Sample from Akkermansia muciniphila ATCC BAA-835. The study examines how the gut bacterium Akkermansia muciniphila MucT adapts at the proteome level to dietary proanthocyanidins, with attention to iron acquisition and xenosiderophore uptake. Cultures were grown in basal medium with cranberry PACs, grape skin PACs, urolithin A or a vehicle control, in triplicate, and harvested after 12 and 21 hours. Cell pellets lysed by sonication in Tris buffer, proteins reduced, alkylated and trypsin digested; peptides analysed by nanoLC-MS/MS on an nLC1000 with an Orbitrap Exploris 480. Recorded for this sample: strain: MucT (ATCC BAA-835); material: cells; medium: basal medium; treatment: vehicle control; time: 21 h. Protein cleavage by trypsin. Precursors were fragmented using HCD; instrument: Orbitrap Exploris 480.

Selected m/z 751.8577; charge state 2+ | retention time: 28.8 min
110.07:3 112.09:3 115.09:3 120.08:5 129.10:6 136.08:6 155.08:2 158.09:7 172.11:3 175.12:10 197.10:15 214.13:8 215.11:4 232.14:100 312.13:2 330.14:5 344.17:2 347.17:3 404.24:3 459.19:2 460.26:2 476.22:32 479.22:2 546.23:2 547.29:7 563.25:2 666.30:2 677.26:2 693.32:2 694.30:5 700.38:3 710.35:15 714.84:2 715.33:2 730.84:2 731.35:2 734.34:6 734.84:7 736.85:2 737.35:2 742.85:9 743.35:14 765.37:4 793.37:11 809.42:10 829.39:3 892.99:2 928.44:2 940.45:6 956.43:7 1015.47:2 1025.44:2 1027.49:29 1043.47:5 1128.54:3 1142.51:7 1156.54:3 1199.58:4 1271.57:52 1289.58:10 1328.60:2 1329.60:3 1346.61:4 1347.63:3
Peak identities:
y1 +R 175.12
y2 +G 232.14
y3 +D 347.17
y5 +SL 547.29
y6 +Y 710.35
y7 +V 809.42
y8 +M 940.45
y9 +S 1027.49
y10 +D 1142.51
y11 +F 1289.58
b2 +GR 214.13
b4 +FD 476.22
b5 +S 563.25
b6 +M 694.30
b7 +V 793.37
b8 +Y 956.43
b10 +SL 1156.54
b11 +D 1271.57
b12 +G 1328.60
y1-NH3 158.09
y2-NH3 215.11
y3-NH3 330.14
y6-NH3 693.32
y12-NH3^2+ 714.84
b2-NH3 197.10
b3-NH3 344.17
b4-NH3 459.19
b5-NH3 546.23
a6 666.30
a7 765.37
parent-H2O^2+ 742.85
imm R-NH3 112.09
imm F 120.08
imm Y 136.08
parent-H2O^2+ 13C 743.35
b12 13C 1329.60
Putative IDs:
  GRFDSMVYSLDGR (99%)
Formula: C64H99N19O21S
Mass error: +1.7 ppm
Explained intensity: 83%
Cleavages seen: 10 of 12
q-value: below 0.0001
Taxon: Akkermansia muciniphila
Measured neutral mass: 1501.701 Da
Order not shown by the fragments: G1-R2, S9-L10